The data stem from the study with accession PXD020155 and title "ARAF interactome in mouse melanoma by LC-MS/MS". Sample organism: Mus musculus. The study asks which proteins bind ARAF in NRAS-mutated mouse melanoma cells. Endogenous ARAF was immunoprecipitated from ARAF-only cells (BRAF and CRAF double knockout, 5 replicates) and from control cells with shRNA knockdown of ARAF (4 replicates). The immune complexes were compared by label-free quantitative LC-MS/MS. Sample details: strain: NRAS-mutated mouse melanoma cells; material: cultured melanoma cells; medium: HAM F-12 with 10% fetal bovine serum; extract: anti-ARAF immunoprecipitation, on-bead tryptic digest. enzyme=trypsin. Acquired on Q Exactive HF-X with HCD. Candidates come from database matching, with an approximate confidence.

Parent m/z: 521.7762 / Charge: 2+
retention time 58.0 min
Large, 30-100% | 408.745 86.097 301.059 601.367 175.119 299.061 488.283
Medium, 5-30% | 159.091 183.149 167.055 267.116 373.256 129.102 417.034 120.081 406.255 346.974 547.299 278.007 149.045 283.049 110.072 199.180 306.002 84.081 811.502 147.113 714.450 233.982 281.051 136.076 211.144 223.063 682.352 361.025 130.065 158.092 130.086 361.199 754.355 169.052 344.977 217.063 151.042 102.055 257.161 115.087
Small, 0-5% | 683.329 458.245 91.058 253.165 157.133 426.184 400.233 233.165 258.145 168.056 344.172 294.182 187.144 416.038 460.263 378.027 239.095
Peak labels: 86.097 immonium L/I | 158.092 y1-NH3 | 159.091 immonium W | 175.119 y1 | 344.172 y2-NH3 | 361.199 y2 | 400.233 y6-NH3²⁺ | 408.745 y6²⁺ | 460.263 y3 | 547.299 y4 | 682.352 b6
Call: (pyro)-QDIRSVWR
Estimated confidence: 98%
Mods: cyclisation to pyroglutamate on the N-terminus; Chemical formula: C46H71N15O13; Monoisotopic mass: 1041.5356 Da; Bond coverage: 5 of 7; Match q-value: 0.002; Source protein: HECT domain E3 ubiquitin protein ligase 4 (Hectd4, E9Q2E4); Taxon: Mus musculus